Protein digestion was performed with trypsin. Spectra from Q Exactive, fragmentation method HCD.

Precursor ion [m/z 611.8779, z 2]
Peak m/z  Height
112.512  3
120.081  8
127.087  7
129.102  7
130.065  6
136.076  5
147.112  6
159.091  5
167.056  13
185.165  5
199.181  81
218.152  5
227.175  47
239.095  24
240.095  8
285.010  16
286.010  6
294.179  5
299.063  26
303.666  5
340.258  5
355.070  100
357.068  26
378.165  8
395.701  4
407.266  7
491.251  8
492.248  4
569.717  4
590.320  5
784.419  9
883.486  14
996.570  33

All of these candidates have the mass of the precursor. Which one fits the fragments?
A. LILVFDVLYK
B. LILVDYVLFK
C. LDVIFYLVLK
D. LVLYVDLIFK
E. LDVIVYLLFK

Option B, LILVDYVLFK.

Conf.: very strong
Fragment ions: imm F (120.081), y_1-H2O (129.102), imm Y (136.076), y_1 (147.112), a_2 (199.181), b_2 (227.175), y_2 (294.179), b_3 (340.258), int. VDY (378.165), y_3 (407.266), int. LVDY (491.251), y_6 (784.419), y_7 (883.486), y_8 (996.570)